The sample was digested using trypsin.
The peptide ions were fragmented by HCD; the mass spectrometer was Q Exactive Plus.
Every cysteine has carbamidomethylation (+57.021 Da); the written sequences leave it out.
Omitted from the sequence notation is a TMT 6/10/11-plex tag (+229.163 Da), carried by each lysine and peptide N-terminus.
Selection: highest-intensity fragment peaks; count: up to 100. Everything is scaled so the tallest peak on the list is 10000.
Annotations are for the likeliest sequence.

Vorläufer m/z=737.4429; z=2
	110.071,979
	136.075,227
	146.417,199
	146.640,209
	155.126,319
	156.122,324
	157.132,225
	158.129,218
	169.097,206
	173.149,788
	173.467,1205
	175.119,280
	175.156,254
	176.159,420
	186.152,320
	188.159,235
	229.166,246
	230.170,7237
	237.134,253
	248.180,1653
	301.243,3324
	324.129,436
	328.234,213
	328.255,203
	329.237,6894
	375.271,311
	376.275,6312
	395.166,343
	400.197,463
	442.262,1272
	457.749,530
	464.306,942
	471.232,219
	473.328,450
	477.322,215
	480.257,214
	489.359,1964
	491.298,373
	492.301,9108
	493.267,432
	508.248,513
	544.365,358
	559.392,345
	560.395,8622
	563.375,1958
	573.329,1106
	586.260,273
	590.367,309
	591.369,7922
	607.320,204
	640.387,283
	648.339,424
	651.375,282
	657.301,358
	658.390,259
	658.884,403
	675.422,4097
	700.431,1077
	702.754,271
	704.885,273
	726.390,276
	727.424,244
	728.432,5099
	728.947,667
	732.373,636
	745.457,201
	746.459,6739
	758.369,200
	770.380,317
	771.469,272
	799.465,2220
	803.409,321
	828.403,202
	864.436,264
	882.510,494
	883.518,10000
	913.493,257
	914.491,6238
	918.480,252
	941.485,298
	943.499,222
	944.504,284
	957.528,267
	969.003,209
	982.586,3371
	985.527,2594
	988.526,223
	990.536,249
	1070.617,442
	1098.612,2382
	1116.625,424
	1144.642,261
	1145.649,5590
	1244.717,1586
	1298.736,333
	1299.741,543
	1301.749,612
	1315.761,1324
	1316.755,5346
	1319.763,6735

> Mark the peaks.
376.275 (y1) | 489.359 (y2) | 560.395 (y3) | 675.422 (y4) | 746.459 (y5) | 883.518 (y6) | 442.262 (y6++) | 982.586 (y7) | 1145.649 (y8) | 573.329 (y8++) | 329.237 (b1) | 492.301 (b2) | 591.369 (b3) | 728.432 (b4) | 799.465 (b5) | 914.491 (b6) | 457.749 (b6++) | 985.527 (b7) | 493.267 (b7++) | 1098.612 (b8) | 658.390 (y4-NH3) | 301.243 (a1) | 464.306 (a2) | 563.375 (a3) | 700.431 (a4) | 771.469 (a5) | 957.528 (a7) | 1070.617 (a8) | 237.134 (VH internal) | 324.129 (HAD internal) | 395.166 (HADA internal) | 400.197 (YVH internal) | 471.232 (YVHA internal) | 110.071 (immonium H) | 136.075 (immonium Y) | 230.170 (cleaved tag)

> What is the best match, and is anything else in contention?
VYVHADAIK (confidence 0.99)

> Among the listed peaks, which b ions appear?
b1, b2, b3, b4, b5, b6, b7 and b8.